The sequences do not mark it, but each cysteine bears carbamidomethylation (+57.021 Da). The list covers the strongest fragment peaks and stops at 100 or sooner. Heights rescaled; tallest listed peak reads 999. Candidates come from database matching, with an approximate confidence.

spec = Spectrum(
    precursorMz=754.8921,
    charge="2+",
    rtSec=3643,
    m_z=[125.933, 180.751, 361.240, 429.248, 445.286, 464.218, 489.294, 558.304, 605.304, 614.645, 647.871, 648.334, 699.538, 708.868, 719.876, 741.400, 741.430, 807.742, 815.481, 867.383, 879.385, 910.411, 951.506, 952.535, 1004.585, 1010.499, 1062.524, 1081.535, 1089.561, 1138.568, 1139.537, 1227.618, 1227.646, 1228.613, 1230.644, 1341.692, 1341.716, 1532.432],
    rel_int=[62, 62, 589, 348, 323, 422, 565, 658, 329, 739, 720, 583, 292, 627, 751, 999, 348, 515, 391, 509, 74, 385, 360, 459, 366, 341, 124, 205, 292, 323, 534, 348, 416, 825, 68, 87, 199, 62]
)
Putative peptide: APIFESDFIQITK [80%]; another sequence or form [20%]
Fragment assignments: 361.240 y3, 429.248 b4, 489.294 y4, 605.304 y10-H2O²⁺, 951.506 y8, 1062.524 y9-H2O, 1227.618 y10

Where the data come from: Experimental condition: organism: Macaca fascicularis; material: sperm. Cleavage enzyme: trypsin. Instrument: timsTOF Pro.